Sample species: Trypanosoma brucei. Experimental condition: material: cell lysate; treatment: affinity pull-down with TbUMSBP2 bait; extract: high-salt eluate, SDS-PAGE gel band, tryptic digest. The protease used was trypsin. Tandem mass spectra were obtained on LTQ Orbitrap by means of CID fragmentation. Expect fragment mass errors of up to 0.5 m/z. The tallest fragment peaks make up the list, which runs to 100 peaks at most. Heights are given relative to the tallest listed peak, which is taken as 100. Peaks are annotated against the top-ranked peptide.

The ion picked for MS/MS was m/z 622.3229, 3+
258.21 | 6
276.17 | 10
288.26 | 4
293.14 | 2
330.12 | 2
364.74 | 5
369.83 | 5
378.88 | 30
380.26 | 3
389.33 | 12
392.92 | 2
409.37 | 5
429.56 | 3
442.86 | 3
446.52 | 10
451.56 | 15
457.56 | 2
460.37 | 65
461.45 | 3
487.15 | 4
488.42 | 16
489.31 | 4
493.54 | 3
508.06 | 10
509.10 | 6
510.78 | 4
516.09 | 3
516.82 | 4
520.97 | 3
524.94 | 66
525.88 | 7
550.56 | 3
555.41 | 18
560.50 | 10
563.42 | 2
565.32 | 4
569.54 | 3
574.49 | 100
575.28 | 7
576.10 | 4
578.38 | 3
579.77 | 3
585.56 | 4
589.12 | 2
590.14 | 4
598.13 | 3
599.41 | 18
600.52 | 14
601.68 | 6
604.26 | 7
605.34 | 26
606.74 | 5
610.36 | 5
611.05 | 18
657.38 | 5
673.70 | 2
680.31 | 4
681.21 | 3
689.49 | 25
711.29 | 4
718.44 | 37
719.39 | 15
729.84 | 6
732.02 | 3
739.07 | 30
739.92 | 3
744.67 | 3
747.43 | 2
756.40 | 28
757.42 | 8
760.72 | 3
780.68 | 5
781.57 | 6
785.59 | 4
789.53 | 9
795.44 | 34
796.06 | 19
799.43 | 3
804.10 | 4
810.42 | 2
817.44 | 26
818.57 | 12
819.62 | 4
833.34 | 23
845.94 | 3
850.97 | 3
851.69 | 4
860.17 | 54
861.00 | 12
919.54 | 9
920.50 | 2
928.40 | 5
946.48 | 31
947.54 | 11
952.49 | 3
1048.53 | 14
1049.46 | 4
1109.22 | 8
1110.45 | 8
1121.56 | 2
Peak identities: 276.17 y2; 389.33 y3; 488.42 y4; 718.44 y6; 817.44 y7; 946.48 y8; 555.41 y9^2; 789.53 y14^2; 288.26 b2; 657.38 b6; 756.40 b7; 378.88 b7^2; 919.54 b8; 460.37 b8^2; 1048.53 b9; 524.94 b9^2; 574.49 b10^2; 689.49 b12^2; 739.07 b13^2; 795.44 b14^2; 860.17 b15^2; 599.41 y5-H2O; 489.31 y4 13C; 719.39 y6 13C; 757.42 b7 13C; 818.57 y7 13C; 920.50 b8 13C; 947.54 y8 13C; 1049.46 b9 13C
Leading candidate: MRPGTNVYEVTEVIEK (0.99)
Modifications: none | Calculated monoisotopic mass: 1863.9400 Da | Share of listed intensity explained: 64% | From protein: Aminopeptidase, putative (Tb10.61.1870, Q387N9) | Position in protein: 174-189 | Protein's organism: Trypanosoma brucei | Neutral mass: 1863.947 Da